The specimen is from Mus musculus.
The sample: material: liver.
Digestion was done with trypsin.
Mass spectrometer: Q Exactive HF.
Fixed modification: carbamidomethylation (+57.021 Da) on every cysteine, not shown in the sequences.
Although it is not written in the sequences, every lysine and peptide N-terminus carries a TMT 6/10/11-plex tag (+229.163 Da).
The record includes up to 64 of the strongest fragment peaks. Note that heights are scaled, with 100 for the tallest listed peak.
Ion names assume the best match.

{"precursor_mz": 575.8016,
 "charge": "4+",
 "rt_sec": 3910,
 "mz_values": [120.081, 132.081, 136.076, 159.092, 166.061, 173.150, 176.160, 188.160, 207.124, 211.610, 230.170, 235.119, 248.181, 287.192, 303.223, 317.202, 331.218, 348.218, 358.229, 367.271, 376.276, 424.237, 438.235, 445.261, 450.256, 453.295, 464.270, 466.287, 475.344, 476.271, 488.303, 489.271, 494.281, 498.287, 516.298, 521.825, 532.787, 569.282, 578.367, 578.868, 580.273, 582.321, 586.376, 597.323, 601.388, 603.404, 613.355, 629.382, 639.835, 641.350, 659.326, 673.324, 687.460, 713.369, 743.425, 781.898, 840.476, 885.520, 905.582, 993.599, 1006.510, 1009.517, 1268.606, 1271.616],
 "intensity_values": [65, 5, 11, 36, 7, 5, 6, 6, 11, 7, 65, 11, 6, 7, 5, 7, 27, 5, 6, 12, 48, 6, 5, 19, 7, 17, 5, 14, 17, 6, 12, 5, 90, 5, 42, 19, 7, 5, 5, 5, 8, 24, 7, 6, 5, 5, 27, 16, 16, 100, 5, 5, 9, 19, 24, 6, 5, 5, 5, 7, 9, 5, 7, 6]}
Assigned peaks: no ion series assigned
Peptide candidates: no reliable match
Measured neutral mass: 2299.177 Da